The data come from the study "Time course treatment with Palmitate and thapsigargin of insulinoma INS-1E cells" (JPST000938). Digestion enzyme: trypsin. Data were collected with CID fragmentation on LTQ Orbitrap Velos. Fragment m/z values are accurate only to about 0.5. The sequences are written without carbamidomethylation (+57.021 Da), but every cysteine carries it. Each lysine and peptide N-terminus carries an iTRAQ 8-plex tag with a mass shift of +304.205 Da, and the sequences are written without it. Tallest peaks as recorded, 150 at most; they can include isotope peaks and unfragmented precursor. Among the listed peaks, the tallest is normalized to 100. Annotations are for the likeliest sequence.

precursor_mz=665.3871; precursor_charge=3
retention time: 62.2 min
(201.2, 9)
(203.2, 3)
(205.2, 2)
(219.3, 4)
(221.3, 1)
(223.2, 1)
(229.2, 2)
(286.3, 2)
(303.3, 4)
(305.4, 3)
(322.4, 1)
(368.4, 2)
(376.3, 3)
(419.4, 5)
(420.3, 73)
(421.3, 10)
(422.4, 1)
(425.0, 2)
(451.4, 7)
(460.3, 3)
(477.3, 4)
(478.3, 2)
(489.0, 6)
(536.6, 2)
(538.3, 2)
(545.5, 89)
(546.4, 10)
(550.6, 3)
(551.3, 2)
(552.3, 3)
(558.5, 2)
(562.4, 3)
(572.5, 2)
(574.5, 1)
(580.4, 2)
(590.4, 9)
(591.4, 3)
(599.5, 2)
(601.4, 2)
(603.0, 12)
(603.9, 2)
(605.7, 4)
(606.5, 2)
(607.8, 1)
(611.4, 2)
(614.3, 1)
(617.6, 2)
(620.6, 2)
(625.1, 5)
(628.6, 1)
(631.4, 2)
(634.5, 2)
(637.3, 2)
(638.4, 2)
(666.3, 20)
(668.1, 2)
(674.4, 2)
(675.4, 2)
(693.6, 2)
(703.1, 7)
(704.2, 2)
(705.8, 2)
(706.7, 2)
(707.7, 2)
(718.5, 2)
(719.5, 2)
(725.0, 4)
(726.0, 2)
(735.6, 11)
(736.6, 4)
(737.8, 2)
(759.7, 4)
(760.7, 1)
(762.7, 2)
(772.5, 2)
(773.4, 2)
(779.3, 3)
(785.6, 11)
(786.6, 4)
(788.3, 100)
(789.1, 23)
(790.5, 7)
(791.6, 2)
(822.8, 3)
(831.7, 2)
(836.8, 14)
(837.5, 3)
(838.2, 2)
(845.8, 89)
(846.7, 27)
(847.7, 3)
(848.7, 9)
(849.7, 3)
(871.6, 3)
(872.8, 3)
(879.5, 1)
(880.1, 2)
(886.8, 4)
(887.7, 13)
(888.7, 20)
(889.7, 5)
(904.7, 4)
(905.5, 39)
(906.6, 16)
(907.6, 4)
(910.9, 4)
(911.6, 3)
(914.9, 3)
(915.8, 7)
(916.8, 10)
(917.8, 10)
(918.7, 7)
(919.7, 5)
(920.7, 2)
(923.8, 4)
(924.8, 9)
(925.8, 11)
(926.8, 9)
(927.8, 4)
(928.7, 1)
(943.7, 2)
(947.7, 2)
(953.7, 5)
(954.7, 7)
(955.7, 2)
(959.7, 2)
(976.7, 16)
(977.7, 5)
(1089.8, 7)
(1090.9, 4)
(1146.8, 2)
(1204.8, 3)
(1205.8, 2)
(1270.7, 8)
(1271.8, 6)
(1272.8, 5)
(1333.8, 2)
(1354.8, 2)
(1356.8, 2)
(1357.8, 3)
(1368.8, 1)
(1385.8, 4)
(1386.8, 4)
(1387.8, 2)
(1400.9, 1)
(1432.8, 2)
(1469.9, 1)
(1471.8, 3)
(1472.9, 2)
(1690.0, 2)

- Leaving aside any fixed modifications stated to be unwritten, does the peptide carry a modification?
  Nope.

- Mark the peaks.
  [(303.3, "y2 +QR"), (735.6, "y3 +K"), (848.7, "y4 +L"), (976.7, "y6 +GA"), (489.0, "y6^2"), (1089.8, "y7 +L"), (545.5, "y7^2"), (1204.8, "y8 +D"), (603.0, "y8^2"), (1333.8, "y9 +E"), (703.1, "y10^2 +A"), (759.7, "y11^2 +L"), (788.3, "y12^2 +G"), (420.3, "b1 +D"), (477.3, "b2 +G"), (590.4, "b3 +L"), (790.5, "b5 +AE"), (905.5, "b6 +D"), (1146.8, "b9 +LGA"), (562.4, "a3"), (421.3, "b1 isotope"), (591.4, "b3 isotope"), (736.6, "y3 isotope"), (791.6, "b5 isotope"), (849.7, "y4 isotope"), (906.6, "b6 isotope"), (977.7, "y6 isotope"), (1090.9, "y7 isotope"), (1205.8, "y8 isotope")]

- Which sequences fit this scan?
  DGLAEDLGALKQR
Probability correct: 99%
Other candidates: none close

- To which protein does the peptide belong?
  Peripherin (Prph, P21807, Rattus norvegicus), residues 167 to 179 (shared; other genes: 1).

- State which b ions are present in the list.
  b1, b2, b3, b5, b6 and b9.

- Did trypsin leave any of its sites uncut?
  Number missed: 1, directly after K11.

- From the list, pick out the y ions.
  y2, y3, y4, y6, y7, y8, y9, y10, y11 and y12.